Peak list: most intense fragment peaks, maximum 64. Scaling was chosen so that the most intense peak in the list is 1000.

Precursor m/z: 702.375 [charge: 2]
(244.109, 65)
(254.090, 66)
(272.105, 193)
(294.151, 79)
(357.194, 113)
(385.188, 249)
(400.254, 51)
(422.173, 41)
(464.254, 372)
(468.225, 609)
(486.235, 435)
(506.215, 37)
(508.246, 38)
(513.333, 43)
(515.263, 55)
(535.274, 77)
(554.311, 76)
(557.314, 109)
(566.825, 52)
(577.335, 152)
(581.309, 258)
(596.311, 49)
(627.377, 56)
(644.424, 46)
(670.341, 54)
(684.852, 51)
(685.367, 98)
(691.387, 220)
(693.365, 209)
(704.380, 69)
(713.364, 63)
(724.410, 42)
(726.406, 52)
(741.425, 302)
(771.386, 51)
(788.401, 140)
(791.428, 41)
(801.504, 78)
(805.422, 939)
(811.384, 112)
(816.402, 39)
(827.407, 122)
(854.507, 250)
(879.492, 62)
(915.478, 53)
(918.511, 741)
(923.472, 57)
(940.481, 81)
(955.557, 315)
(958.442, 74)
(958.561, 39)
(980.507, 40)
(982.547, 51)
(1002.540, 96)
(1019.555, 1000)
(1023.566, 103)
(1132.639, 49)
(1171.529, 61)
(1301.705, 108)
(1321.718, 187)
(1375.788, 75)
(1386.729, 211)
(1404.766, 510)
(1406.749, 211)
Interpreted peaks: 294.15: y2+, 464.25: y4+, 577.34: y5+, 691.39: y6+, 805.42: y7+, 918.51: y8+, 1019.56: y9+, 1132.64: y10+, 566.83: y10++, 272.11: b2+, 385.19: b3+, 486.24: b4+, 713.36: b6+, 827.41: b7+, 940.48: b8+, 400.25: y4-CH4SO+, 741.43: y7-CH4SO+, 788.40: y7-NH3+, 854.51: y8-CH4SO+, 955.56: y9-CH4SO+, 1002.54: y9-NH3+, 1301.71: y11-NH3+, 254.09: b2-H2O+, 468.23: b4-H2O+, 581.31: b5-H2O+, 923.47: b8-NH3+, 244.11: a2+, 357.19: a3+, 685.37: a6+, 693.37: precursor-H2O++
Top candidate: [+27.9949]-GWLTINNIGIM[+15.9949]K
Conf.: 90%
Modifications: formylation on the N-terminus and oxidation on M11; Theoretical neutral mass: 1402.7279 Da; Matched intensity: 72%; Cleavages seen: 8 of 11; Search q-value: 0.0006; Protein: Dynamin-1 (Dnm1, P39053); Species: Mus musculus

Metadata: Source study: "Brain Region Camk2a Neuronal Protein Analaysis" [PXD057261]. Taxonomy: Mus musculus. Camk2a+ excitatory neurons in mice were labelled in vivo with a cell-type-specific BONCAT tool (mutant PheRS expressed under Camk2a-Cre), brain regions were dissected, and labelled nascent proteins were enriched and analysed by LC-MS. These runs compare cortex from a BONCAT transgenic mouse with a wild-type background control to identify labelled neuronal proteins. Recorded for this sample: extract: BONCAT-labelled protein enrichment (DBCO beads). The protease used was trypsin. Instrument used: timsTOF Pro.